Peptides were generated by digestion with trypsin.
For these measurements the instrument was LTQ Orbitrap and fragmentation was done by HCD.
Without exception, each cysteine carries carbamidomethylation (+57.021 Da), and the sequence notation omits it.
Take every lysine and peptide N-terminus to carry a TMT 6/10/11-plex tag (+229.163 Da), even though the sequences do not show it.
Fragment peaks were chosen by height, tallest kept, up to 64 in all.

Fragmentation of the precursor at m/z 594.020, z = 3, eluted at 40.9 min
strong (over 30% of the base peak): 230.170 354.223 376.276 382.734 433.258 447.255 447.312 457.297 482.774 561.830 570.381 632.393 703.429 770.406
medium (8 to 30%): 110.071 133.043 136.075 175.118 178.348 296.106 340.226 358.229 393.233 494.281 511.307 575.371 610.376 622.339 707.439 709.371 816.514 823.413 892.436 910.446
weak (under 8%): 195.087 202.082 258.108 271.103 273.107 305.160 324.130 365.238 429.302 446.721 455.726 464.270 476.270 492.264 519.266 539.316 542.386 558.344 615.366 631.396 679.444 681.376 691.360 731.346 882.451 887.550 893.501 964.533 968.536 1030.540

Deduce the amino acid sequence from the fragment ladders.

The precursor ion (m/z 594.020, charge 3+) has a neutral mass of 1779.038 Da.

Here is the y series, read from the C-terminus and starting from water plus a proton (19.018):
y1 376.276: +357.258 = K(+229.16)
y2 447.312: +71.036 = A
y3 575.371: +128.059 = Q
y4 632.393: +57.022 = G
y5 703.429: +71.036 = A
y6 816.514: +113.085 = L/I
y7 887.550: +71.036 = A
From the last y ion to the intact peptide (MH+): 892.50 = a stretch that the mass alone does not identify

From the N-terminus, the b series, with one proton (1.007) as its origin:
b1 358.229: +357.222 = Q with the terminal +229.16
b2 457.297: +99.068 = V
b3 570.381: +113.084 = L/I
b4 707.439: +137.058 = H
b 893.501: +186.062 = a gap consistent with W, or A + D, or E + G
b 964.533: +71.032 = A

Together the steps give QVLH<gap 186.062>ALAGQAK, with each open stretch written as its mass. Mass does not tell L from I, so L stands for either.

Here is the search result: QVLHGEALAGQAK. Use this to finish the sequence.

186.062: GE, 186.064 by calculation
Its calculated mass is 1779.041 Da, and the precursor gives 1779.038.

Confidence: 0.99
Peaks accounted for:
H immonium: 110.07
internal HG: 195.09
whole tag: 230.17
internal GEA: 258.11
internal HGE: 324.13
b4 2+: 354.22
b1: 358.23
y1: 376.28
b5 2+: 382.73
a2: 429.30
b6 2+: 447.26
y2: 447.31
b2: 457.30
b7 2+: 482.77
b8 2+: 539.32
a3: 542.39
y3-NH3: 558.34
b3: 570.38
y3: 575.37
y4-NH3: 615.37
y4: 632.39
a4: 679.44
y5: 703.43
b4: 707.44
y6: 816.51
y7: 887.55
b6: 893.50
b7: 964.53